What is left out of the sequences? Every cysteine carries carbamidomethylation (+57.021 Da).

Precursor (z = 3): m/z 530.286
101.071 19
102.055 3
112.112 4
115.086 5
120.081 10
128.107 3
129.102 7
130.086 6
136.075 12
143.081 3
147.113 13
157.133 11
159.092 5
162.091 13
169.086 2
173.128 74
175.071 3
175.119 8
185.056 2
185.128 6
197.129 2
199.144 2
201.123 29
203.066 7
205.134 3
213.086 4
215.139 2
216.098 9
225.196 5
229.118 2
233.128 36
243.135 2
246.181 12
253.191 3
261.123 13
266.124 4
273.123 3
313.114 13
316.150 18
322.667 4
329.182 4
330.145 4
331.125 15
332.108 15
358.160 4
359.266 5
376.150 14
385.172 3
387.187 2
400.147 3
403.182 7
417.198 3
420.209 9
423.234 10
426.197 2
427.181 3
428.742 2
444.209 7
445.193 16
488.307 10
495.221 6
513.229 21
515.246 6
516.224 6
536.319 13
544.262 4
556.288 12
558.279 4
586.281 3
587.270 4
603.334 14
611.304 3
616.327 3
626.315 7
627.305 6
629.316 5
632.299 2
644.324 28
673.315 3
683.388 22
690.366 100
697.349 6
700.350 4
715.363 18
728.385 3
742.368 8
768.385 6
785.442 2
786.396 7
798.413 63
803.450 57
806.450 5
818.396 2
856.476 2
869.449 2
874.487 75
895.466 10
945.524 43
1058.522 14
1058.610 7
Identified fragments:
* 147.113 = y1
* 246.181 = y2
* 359.266 = y3
* 488.307 = y4
* 603.334 = y5
* 690.366 = y6
* 803.450 = y7
* 874.487 = y8
* 945.524 = y9
* 1058.610 = y10
* 201.123 = b2
* 316.150 = b3
* 403.182 = b4
* 644.324 = b6
* 715.363 = b7
* 786.396 = b8
* 129.102 = y1-18
* 130.086 = y1-17
* 785.442 = y7-18
* 856.476 = y8-18
* 428.742 = y8-18(2+)
* 385.172 = b4-18
* 513.229 = b5-18
* 626.315 = b6-18
* 697.349 = b7-18
* 768.385 = b8-18
* 173.128 = a2
* 616.327 = a6
* 115.086 = internal AA-28
* 143.081 = internal AA
* 157.133 = internal IA-28
* 175.071 = internal DS-28
* 185.056 = internal DS-18
* 185.128 = internal IA
* 203.066 = internal DS
* 215.139 = internal EI-28
* 216.098 = internal SQ
* 229.118 = internal LD
* 243.135 = internal EI
* 313.114 = internal DSQ-18
* 329.182 = internal SQI
* 331.125 = internal DSQ
* 332.108 = internal SDE
* 358.160 = internal DEI
* 387.187 = internal ALSD
* 444.209 = internal LDSQ
* 445.193 = internal LSDE
* 101.071 = immonium Q
* 102.055 = immonium E
Interpretation: SLDSQIAALSDEIVK [99%]
Formula: C68H117N17O26; Explained intensity: 65%; Backbone bonds with an ion: 13 of 14; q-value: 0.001; Order not fixed by the main ion series: S1-L2

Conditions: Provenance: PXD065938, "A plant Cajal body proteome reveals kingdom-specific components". The sample derives from Nicotiana benthamiana. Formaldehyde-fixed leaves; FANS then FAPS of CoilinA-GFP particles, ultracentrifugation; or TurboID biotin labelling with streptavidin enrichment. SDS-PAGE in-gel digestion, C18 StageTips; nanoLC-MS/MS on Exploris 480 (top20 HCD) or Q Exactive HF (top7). Recorded for this sample: material: leaf nuclear fractions and isolated Cajal bodies; extract: fluorescence-activated sorted nuclei and particles, crosslink reversed; method: label-free, Orbitrap Exploris 480, top20 HCD; pooled peak list. Proteolytic enzyme: trypsin. Where isotope peaks gave a fragment's charge, it was converted to its singly charged m/z.